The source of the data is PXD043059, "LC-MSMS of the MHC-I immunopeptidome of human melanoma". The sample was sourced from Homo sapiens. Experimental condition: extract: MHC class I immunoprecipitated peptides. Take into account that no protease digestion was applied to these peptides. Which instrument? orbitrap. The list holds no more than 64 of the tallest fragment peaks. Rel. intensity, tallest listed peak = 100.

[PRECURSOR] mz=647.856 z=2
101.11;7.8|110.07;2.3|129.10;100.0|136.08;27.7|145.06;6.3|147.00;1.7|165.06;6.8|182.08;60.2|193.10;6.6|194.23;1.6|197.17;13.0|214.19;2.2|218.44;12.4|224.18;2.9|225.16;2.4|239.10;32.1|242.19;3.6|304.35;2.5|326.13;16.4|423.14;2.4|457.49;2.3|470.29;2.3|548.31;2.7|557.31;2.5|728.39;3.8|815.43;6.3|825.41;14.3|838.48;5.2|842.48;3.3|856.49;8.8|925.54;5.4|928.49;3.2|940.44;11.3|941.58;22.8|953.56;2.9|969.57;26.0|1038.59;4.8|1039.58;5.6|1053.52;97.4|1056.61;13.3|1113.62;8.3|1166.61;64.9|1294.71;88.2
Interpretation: KLLDRETISGY
P(correct): 99%
Calculated mass: 1293.6929 Da
Matched intensity: 75%
Protein: Protocadherin Fat 1 (FAT1, Q14517)
Location: 3396-3406
Species: Homo sapiens
Observed mass: 1293.697 Da
Order taken from the database: R5-T7
Peaks accounted for: 182.08 y1 | 239.10 y2 | 326.13 y3 | 825.41 y7 | 940.44 y8 | 1053.52 y9 | 1166.61 y10 | 242.19 b2 | 470.29 b4 | 856.49 b7 | 969.57 b8 | 1056.61 b9 | 1113.62 b10 | 557.31 b10++ | 224.18 b2-H2O | 225.16 b2-NH3 | 838.48 b7-H2O | 1038.59 b9-H2O | 1039.58 b9-NH3 | 548.31 b10-H2O++ | 101.11 a1 | 214.19 a2 | 941.58 a8 | 1294.71 p | 145.06 int(SG) | 136.08 imm(Y)